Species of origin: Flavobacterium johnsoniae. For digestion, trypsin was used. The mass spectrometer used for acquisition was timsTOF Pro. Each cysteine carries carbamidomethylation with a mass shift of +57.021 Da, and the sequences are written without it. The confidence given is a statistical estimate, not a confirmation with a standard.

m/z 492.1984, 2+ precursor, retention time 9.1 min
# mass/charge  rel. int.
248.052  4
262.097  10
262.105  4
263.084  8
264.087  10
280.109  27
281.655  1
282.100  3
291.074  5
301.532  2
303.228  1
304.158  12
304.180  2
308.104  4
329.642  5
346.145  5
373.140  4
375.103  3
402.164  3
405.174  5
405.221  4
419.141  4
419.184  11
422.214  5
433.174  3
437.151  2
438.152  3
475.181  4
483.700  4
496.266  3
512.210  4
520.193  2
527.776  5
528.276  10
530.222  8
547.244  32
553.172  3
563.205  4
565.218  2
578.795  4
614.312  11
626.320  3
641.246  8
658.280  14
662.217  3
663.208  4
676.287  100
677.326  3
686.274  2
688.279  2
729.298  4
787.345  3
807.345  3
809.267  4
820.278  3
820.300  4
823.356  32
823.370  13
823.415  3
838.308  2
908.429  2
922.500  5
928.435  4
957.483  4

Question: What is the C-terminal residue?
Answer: Arginine (R).

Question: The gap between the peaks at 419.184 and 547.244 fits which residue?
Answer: Subtraction gives 128.060, which matches the residue mass of glutamine (Q) (128.059).

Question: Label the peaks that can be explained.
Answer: [(304.158, "y2+"), (419.184, "y3+"), (547.244, "y4+"), (676.287, "y5+"), (823.356, "y6+"), (308.104, "b2+"), (437.151, "b3+"), (565.218, "b4+"), (809.267, "b6+"), (402.164, "y3-NH3+"), (530.222, "y4-NH3+"), (658.280, "y5-H2O+"), (329.642, "y5-H2O++"), (419.141, "b3-H2O+"), (662.217, "b5-H2O+"), (663.208, "b5-NH3+"), (280.109, "a2+"), (405.174, "internal FEQ")]

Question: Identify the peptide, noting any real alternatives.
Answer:
1. CFEQDER, 99%

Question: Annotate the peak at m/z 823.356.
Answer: The m/z 823.356 peak is y6+, meaning the last 6 residues (FEQDER), charge 1+.

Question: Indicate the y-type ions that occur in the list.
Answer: y2, y3, y4, y5 and y6.

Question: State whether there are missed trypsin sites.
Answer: Missed cleavages: none.

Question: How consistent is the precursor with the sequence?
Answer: Calculated m/z: 492.1980; error: +0.8 ppm.